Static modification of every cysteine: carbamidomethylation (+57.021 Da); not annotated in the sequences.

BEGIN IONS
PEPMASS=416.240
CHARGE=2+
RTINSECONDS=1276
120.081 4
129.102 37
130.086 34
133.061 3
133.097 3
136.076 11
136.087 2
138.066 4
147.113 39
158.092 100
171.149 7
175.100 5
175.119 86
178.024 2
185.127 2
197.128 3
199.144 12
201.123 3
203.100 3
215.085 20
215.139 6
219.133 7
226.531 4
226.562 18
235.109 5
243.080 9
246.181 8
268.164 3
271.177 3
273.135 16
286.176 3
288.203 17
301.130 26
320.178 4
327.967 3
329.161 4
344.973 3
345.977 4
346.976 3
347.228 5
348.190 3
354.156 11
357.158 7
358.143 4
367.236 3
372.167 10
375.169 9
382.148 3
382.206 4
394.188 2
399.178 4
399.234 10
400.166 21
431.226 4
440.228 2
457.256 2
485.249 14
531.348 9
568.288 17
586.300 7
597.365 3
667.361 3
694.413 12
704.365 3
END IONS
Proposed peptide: HYALTVK
P(correct): 99%
Alternative assignments: none
Chemical formula: C39H62N10O10
Calculated mass: 830.4650 Da
Backbone bonds with an ion: 6 of 6
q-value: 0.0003
From protein: 2-oxoacid:ferredoxin oxidoreductase subunit beta (CBS1_03135, A0ABX5QQT6)
Precursor neutral mass: 830.465 Da
Peptide ends: one end was not made by the enzyme
Peaks accounted for:
129.102  y1-18
130.086  y1-17
136.076  immonium Y
147.113  y1
246.181  y2
268.164  int(ALT-18)
273.135  a2
286.176  int(ALT)
301.130  b2
347.228  y3
348.190  int(YAL)
354.156  b3-18
372.167  b3
457.256  a4
485.249  b4
531.348  y5
568.288  b5-18
586.300  b5
667.361  b6-18
694.413  y6

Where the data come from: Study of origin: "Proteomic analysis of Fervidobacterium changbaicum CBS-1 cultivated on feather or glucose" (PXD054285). The sample material stems from Fervidobacterium changbaicum. Enzyme used for proteolysis: trypsin. Instrument for these spectra: Orbitrap Exploris 480.